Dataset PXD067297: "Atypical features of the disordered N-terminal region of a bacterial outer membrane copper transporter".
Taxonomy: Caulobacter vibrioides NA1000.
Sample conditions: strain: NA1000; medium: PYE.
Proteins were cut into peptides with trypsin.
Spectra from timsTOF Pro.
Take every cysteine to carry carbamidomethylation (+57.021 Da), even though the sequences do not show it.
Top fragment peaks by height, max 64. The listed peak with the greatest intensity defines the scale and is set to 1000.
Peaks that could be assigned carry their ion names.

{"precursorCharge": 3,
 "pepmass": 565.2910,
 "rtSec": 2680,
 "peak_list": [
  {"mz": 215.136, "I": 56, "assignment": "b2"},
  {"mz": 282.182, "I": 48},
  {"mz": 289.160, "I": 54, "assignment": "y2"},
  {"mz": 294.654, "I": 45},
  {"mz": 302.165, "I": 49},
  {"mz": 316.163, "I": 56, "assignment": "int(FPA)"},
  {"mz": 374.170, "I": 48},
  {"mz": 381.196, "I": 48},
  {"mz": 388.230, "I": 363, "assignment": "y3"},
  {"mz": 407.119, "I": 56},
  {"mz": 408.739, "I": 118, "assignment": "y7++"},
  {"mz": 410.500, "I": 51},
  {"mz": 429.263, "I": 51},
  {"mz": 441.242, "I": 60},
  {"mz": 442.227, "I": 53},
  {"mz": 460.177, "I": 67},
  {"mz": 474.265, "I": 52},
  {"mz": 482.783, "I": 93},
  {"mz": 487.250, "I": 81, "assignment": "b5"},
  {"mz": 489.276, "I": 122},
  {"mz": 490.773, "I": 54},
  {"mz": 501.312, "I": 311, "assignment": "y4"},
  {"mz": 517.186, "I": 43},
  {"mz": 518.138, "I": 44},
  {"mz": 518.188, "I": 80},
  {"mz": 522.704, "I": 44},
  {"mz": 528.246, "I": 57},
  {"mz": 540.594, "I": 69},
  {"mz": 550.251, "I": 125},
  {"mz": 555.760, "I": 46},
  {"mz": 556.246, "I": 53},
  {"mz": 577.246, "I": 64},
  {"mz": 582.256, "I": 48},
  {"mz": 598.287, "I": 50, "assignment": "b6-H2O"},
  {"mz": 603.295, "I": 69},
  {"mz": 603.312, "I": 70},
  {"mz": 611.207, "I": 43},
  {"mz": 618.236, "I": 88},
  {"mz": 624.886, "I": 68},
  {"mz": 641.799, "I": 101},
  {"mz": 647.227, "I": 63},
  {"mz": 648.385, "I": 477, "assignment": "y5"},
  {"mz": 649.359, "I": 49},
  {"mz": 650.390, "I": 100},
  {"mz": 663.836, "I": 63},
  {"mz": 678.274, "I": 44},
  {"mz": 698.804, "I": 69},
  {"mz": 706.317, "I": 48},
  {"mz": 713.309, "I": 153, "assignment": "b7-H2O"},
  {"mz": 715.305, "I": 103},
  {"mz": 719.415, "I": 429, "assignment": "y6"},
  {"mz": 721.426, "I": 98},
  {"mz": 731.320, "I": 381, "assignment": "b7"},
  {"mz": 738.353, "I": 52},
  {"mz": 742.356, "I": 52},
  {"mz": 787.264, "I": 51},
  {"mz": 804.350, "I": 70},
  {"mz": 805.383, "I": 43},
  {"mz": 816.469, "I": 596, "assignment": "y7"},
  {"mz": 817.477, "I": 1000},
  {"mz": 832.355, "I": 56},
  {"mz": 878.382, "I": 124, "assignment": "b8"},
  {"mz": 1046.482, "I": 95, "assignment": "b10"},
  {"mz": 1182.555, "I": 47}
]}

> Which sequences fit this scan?
ITSNAEDFPAFIVNR (0.99)

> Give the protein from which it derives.
3-hydroxybutyryl-CoA dehydrogenase (CCNA_00752, A0A0H3C7Q1), residues 178 to 192.

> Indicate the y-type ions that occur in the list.
y2, y3, y4, y5, y6 and y7.